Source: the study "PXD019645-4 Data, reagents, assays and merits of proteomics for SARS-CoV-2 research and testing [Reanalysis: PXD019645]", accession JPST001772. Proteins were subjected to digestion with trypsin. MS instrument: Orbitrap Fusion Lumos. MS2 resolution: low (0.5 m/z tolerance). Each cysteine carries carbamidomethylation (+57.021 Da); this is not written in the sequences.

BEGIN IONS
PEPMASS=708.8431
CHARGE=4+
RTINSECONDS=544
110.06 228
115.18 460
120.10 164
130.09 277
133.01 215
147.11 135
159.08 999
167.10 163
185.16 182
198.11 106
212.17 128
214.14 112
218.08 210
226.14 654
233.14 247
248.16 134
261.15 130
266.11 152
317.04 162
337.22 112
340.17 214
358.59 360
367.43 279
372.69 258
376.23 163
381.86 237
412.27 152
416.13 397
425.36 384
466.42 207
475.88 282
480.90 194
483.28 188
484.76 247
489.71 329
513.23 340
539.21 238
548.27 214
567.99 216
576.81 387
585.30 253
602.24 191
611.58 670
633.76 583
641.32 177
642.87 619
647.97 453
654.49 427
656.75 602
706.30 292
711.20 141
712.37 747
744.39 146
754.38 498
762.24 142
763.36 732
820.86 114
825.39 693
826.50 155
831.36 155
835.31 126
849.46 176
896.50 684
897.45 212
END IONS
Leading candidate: EMLHNHSFVGCVNPQWALAQHQTK
Conf.: secure, 99%
Mods: only the fixed ones
Calculated monoisotopic mass: 2831.3384 Da
Mass error: +1.7 ppm
Intensity explained: 49%
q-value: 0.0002
Residues whose order the peaks leave open: E1-M2, L3-H6, F8-V9, P14-W16
Explained peaks:
  159.08 immonium W
  712.37 y6
  763.36 b13 2+
  825.39 y7
  896.50 y8
  656.75 b11 2+
  654.49 y11 2+
  576.81 b10 2+
  425.36 b7 2+
  513.23 y4
  706.30 b12 2+
  130.09 y1-NH3
  233.14 a2
  381.86 b6 2+
  110.06 immonium H
  548.27 b9 2+
  897.45 y8 isotope
  641.32 y5
  849.46 b7
  120.10 immonium F
  376.23 y3
  831.36 b7-H2O
  826.50 y7 isotope
  744.39 b6-H2O
  762.24 b6
  711.20 y12 2+
  147.11 y1
  248.16 y2
  261.15 b2